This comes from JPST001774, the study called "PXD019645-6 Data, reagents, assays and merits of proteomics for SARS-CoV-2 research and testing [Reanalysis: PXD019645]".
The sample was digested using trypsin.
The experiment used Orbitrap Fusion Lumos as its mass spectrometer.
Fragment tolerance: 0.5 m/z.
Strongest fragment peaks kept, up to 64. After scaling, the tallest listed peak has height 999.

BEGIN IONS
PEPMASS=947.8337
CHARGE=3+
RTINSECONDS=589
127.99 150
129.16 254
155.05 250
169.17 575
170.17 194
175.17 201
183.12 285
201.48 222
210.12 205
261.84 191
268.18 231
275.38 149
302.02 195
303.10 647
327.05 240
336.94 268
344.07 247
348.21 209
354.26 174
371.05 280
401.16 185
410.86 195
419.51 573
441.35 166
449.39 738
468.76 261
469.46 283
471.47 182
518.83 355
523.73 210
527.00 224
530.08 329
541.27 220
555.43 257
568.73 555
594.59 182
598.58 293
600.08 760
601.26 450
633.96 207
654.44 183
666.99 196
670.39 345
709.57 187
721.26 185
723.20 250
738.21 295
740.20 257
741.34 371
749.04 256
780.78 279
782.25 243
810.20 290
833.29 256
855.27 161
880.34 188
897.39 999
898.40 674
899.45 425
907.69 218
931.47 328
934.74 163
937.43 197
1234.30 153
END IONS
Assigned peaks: 175.17 is y1, 183.12 is b2-17, 419.51 is b10^2+, 449.39 is y8^2+, 468.76 is b11^2+, 541.27 is b6, 740.20 is b9, 880.34 is y8-17, 897.39 is y8, 898.40 is y8 13C
Peptide: KAVQGGGAAPVVGAVQGPVPGM(ox)PPMTQAPR
Reliability: 90%
Modified residues: oxidation on M22
Molecular formula: C123H205N37O36S2
Calculated mass: 2840.4789 Da
Matched intensity: 23%
Precursor neutral mass: 2840.479 Da
Order taken from the database: K1-G6, G7-A9, V12-M22, P23-P29